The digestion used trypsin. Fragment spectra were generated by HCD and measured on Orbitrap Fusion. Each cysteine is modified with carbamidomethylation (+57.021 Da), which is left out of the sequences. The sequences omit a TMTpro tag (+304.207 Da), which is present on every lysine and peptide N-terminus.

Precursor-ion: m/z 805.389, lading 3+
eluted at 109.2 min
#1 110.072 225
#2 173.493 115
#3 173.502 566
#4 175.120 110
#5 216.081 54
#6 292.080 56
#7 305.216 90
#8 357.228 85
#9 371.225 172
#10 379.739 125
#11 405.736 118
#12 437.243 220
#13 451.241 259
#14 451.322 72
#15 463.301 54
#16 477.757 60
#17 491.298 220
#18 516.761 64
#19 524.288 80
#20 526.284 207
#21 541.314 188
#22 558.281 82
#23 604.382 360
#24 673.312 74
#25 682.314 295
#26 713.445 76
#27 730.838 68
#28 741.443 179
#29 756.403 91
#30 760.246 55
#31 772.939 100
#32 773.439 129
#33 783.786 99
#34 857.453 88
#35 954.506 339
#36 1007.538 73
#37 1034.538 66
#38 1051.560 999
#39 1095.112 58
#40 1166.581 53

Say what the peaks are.
y1 +R	175.120
y5	541.314
y7 +TN	756.403
y8 +T	857.453
y9 +P	954.506
y9 2+	477.757
y10 +P	1051.560
y10 2+	526.284
y11 +D	1166.581
b1 +W	491.298
b2 +L	604.382
b3 +H	741.443
b3 2+	371.225
b4 2+ +C	451.241
b5 2+ +M	516.761
b8 2+ +TDD	682.314
b9 2+ +P	730.838
y5-NH3	524.288
y10-NH3	1034.538
b6-H2O 2+	558.281
b8-H2O 2+	673.312
a1	463.301
a3	713.445
internal-CM	292.080
imm H	110.072
whole tag	305.216

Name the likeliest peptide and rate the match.
WLHCMTDDPPTTNPPTAR
Match confidence: 99%
Could also be: none

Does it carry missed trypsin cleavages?
None present.

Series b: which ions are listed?
b1, b2, b3, b4, b5, b8 and b9.